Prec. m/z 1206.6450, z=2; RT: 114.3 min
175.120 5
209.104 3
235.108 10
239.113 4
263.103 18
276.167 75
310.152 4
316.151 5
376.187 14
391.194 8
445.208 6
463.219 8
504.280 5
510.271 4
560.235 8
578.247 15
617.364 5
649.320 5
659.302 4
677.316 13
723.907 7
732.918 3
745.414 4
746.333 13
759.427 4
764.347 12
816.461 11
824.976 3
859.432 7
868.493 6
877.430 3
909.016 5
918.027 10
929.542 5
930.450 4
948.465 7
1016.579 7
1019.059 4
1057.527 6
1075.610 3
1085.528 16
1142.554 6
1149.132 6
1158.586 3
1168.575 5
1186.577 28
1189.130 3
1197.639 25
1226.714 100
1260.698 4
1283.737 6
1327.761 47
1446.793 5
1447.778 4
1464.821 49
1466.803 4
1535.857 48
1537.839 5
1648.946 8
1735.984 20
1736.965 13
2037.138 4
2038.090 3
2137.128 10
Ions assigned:
- y1 +R, 175.120
- y2 +T, 276.167
- y3 +D, 391.194
- y4 +L, 504.280
- y5 +L, 617.364
- y7 +AQ, 816.461
- y8 +L, 929.542
- y9 +S, 1016.579
- y11 +PL, 1226.714
- y12 +T, 1327.761
- y13 +H, 1464.821
- y13²⁺, 732.918
- y14 +A, 1535.857
- y15 +I, 1648.946
- y15²⁺, 824.976
- y16 +S, 1735.984
- y16²⁺, 868.493
- y17²⁺ +V, 918.027
- y19²⁺ +SD, 1019.059
- y21²⁺ +FL, 1149.132
- b2 +DF, 263.103
- b3 +L, 376.187
- b4 +S, 463.219
- b5 +D, 578.247
- b6 +V, 677.316
- b7 +S, 764.347
- b8 +I, 877.430
- b9 +A, 948.465
- b10 +H, 1085.528
- b11 +T, 1186.577
- b20, 2137.128
- y13-H2O²⁺, 723.907
- y14-H2O²⁺, 759.427
- y17-H2O²⁺, 909.016
- b4-H2O, 445.208
- b5-H2O, 560.235
- b6-H2O, 659.302
- b7-H2O, 746.333
- b9-H2O, 930.450
- b11-H2O, 1168.575
- a2, 235.108
- a6, 649.320
- a10, 1057.527
- a11, 1158.586
- precursor-H2O²⁺, 1197.639
- int. AH, 209.104
- int. HT, 239.113
- int. AHT, 310.152
- int. LSD, 316.151
Peptide call: DFLSDVSIAHTPLSLAQLLDTR (secure, 99%)
Chemical formula: C107H174N28O35
Calculated monoisotopic mass: 2411.2696 Da
Explained intensity: 90%
Observed mass: 2411.275 Da
Residues the ladder does not order: P12-L13, A16-Q17

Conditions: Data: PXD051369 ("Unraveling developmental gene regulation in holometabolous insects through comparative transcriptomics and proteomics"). The sample was prepared from Bombyx mori. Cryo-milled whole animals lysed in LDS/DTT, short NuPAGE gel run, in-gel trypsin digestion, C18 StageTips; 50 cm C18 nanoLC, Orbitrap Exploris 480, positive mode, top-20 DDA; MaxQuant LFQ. The enzyme used for digestion was trypsin. Tandem mass spectra were obtained on Orbitrap Exploris 480 by means of HCD fragmentation.